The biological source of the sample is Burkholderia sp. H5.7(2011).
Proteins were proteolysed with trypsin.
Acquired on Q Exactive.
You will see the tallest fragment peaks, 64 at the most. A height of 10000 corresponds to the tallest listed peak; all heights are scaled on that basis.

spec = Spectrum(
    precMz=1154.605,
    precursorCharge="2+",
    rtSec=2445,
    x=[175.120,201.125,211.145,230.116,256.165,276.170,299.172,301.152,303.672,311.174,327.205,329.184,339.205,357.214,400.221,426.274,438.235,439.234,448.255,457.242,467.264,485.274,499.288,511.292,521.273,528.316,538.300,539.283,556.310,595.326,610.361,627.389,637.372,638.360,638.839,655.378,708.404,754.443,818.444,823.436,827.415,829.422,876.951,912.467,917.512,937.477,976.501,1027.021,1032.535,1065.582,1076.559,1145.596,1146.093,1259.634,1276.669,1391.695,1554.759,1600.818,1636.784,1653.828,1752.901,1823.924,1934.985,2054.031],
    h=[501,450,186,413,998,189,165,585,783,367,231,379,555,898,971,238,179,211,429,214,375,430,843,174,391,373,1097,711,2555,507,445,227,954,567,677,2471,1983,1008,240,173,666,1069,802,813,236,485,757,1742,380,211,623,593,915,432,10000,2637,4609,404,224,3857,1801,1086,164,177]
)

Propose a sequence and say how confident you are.
GVVTQAVVYDPNKNDLFTATR
Est. probability: 0.99
Lower-ranked matches: none

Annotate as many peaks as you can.
y1 at 175.120; y2 at 276.170; y4 at 448.255; y5 at 595.326; y6 at 708.404; y7 at 823.436; y8 at 937.477; y9 at 1065.582; y11 at 1276.669; y11++ at 638.839; y12 at 1391.695; y13 at 1554.759; y14 at 1653.828; y14++ at 827.415; y15 at 1752.901; y15++ at 876.951; y16 at 1823.924; y16++ at 912.467; y17++ at 976.501; y18++ at 1027.021; y19++ at 1076.559; b3 at 256.165; b4 at 357.214; b5 at 485.274; b6 at 556.310; b7 at 655.378; b8 at 754.443; b9 at 917.512; b10 at 1032.535; b15 at 1600.818; y11-NH3 at 1259.634; y14-NH3 at 1636.784; y17-NH3 at 1934.985; b4-H2O at 339.205; b5-H2O at 467.264; b6-H2O at 538.300; b6-NH3 at 539.283; b7-H2O at 637.372; b7-NH3 at 638.360; a6 at 528.316; a7 at 627.389; precursor-H2O++ at 1145.596; precursor-NH3++ at 1146.093; int VT at 201.125; int TQ at 230.116; int QAV at 299.172; int TQA at 301.152; int VTQ-H2O at 311.174; int VTQ at 329.184; int VTQA at 400.221

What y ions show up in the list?
y1, y2, y4, y5, y6, y7, y8, y9, y11, y12, y13, y14, y15, y16, y17, y18 and y19.

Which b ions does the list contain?
b3, b4, b5, b6, b7, b8, b9, b10 and b15.